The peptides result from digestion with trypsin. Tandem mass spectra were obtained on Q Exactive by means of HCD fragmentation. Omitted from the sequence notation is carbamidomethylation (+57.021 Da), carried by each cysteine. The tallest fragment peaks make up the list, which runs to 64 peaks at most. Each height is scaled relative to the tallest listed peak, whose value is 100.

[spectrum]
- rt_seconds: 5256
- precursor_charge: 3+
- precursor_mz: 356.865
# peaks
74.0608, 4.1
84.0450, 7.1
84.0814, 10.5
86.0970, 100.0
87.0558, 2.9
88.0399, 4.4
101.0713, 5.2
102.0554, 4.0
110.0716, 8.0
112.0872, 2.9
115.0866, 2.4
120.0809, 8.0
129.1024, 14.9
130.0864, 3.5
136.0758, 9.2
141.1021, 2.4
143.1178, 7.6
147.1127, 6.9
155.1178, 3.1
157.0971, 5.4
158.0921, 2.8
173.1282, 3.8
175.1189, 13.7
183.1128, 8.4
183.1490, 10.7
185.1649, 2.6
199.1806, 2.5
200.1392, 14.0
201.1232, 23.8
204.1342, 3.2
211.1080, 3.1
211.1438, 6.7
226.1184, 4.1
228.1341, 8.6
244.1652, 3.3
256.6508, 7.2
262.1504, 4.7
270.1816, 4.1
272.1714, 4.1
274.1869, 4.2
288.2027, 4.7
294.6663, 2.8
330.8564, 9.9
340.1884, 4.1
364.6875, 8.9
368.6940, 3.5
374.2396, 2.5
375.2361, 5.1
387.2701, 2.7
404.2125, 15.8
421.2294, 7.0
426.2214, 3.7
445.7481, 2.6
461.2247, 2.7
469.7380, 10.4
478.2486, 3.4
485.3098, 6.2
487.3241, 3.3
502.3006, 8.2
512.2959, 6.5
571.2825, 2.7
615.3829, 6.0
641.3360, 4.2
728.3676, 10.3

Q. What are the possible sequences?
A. LNLSEHLSR (99%)

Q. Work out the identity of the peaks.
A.
  84.0450 imm(E-H2O)
  86.0970 imm(L/I)
  87.0558 imm(N)
  102.0554 imm(E)
  110.0716 imm(H)
  112.0872 imm(R-NH3)
  158.0921 y1-NH3
  173.1282 int(LS-CO)
  175.1189 y1
  183.1128 int(LS-H2O)
  200.1392 a2
  201.1232 int(LS)
  211.1080 b2-NH3
  228.1341 b2
  256.6508 y4++
  262.1504 y2
  364.6875 y6++
  375.2361 y3
  421.2294 y7++
  469.7380 y8-NH3++
  478.2486 y8++
  512.2959 y4
  641.3360 y5
  728.3676 y6